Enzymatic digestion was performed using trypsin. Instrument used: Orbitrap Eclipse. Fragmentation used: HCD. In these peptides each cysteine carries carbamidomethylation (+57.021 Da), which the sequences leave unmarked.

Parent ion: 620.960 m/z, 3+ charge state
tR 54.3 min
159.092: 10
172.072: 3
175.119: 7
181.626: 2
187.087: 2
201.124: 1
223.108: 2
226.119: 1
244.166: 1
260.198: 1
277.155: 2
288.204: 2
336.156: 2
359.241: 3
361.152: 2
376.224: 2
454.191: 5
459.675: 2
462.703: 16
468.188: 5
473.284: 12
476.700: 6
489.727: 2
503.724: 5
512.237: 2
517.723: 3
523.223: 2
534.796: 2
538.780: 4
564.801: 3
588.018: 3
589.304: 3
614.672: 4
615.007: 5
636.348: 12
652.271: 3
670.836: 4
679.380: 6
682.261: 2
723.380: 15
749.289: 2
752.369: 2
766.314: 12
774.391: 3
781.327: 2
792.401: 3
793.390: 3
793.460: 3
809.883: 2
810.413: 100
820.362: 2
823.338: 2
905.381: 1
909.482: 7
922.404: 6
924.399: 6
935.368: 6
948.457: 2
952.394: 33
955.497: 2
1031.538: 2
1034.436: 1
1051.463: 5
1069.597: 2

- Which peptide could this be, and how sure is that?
  GNVDHENWVSSYNALR, probability 99%

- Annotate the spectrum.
  810.413 (y_7); 952.394 (b_8); 723.380 (y_6); 636.348 (y_5); 766.314 (b_7); 473.284 (y_4); 159.092 (imm W); 909.482 (y_8); 175.119 (y_1); 924.399 (a_8); 935.368 (b_8-NH3); 476.700 (b_8²⁺); 468.188 (b_8-NH3²⁺); 1051.463 (b_9); 652.271 (b_6); 793.390 (y_7-NH3); 359.241 (y_3); 172.072 (b_2); 792.401 (y_7-H2O); 517.723 (b_9-NH3²⁺); 523.223 (b_5); 749.289 (b_7-NH3); 288.204 (y_2); 1034.436 (b_9-NH3)

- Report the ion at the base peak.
  The peak at m/z 810.413 is y_7: the last 7 residues (SSYNALR), charge 1+.

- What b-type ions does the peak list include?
  b2, b5, b6, b7, b8 and b9.

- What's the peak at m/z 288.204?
  The peak at m/z 288.204 is the ion y_2, which here means the last 2 residues (LR), charge 1+.

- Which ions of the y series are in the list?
  y1, y2, y3, y4, y5, y6, y7 and y8.